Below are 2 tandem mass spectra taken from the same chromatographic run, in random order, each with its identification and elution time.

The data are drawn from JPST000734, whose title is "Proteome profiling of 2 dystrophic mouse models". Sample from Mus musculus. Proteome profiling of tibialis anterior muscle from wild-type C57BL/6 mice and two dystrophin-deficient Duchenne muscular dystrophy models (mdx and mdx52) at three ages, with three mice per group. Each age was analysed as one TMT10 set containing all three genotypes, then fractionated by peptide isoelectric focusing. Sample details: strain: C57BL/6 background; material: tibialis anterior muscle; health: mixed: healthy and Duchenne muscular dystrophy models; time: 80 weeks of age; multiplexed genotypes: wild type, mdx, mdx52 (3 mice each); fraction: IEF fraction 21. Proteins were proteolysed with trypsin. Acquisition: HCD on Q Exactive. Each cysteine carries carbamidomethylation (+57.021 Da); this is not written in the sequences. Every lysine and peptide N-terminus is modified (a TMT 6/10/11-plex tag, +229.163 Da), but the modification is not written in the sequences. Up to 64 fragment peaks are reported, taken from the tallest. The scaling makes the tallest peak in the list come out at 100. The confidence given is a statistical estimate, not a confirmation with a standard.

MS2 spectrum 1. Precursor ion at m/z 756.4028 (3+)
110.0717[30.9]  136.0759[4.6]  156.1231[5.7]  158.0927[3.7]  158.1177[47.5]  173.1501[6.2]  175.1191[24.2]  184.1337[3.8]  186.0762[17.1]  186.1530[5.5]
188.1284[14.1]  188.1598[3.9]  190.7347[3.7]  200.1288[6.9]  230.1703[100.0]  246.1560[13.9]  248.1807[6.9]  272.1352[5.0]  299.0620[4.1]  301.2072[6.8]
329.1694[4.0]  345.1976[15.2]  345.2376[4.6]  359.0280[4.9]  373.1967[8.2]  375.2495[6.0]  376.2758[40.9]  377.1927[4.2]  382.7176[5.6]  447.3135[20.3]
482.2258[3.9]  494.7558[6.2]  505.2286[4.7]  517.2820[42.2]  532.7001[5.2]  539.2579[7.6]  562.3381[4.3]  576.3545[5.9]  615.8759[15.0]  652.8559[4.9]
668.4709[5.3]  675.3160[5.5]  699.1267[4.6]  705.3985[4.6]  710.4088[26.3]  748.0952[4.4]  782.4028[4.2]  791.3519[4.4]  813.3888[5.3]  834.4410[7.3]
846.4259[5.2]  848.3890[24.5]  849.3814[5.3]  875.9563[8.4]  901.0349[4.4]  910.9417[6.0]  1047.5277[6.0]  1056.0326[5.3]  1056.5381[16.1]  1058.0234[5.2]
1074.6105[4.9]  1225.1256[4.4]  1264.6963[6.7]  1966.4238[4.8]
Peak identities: {"376.2758": "y1 +K", "447.3135": "y2 +A", "576.3545": "y3 +E", "705.3985": "y4 +E", "834.4410": "y5 +E", "710.4088": "y8^2 +VKE", "875.9563": "y11^2 +SED", "301.2072": "b1 +A", "517.2820": "b3 +TN[Deamidated]", "848.3890": "b6 +SED", "652.8559": "b8^2 +VK", "846.4259": "b11^2 +EEE", "910.9417": "b12^2 +E", "230.1703": "intact tag"}
Possible peptides:
1. ATN[Deamidated]SEDVKEEEEAK, firm
Retention time: 27.1 min

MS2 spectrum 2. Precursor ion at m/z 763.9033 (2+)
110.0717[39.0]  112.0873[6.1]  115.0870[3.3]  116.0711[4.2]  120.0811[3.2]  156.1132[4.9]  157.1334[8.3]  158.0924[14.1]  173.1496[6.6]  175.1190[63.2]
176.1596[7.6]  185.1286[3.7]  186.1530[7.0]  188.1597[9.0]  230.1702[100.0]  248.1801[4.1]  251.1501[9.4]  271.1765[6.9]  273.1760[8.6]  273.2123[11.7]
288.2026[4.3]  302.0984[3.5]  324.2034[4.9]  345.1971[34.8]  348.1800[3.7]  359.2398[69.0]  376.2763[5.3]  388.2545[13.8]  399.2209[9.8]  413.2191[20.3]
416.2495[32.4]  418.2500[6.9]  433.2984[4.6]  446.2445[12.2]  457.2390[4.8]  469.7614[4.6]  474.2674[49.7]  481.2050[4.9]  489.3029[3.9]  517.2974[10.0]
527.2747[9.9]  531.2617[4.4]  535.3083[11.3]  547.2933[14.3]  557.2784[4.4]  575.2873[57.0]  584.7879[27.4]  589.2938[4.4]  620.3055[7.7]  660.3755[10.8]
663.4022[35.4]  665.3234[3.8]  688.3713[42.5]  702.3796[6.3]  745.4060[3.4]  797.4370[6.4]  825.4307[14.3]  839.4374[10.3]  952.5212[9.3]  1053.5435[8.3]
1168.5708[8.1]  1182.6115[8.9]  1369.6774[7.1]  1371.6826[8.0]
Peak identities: {"175.1190": "y1 +R", "288.2026": "y2 +L", "359.2398": "y3 +A", "474.2674": "y4 +D", "589.2938": "y5 +D", "702.3796": "y6 +L", "839.4374": "y7 +H", "952.5212": "y8 +L", "1182.6115": "y10 +TQ[Deamidated]", "345.1971": "b1 +D", "446.2445": "b2 +T", "575.2873": "b3 +Q[Deamidated]", "688.3713": "b4 +L", "825.4307": "b5 +H", "413.2191": "b5^2", "469.7614": "b6^2 +L", "1053.5435": "b7 +D", "527.2747": "b7^2", "1168.5708": "b8 +D", "584.7879": "b8^2", "620.3055": "b9^2 +A", "158.0924": "y1-NH3", "271.1765": "y2-NH3", "457.2390": "y4-NH3", "557.2784": "b3-H2O", "418.2500": "a2", "547.2933": "a3", "660.3755": "a4", "797.4370": "a5", "157.1334": "int. AL-CO", "185.1286": "int. AL", "251.1501": "int. LH", "302.0984": "int. DDA", "481.2050": "int. HLDD", "110.0717": "H immonium", "112.0873": "R-NH3 immonium", "230.1702": "intact tag"}
Possible peptides:
1. DTQ[Deamidated]LHLDDALR, firm
Retention time: 39.6 min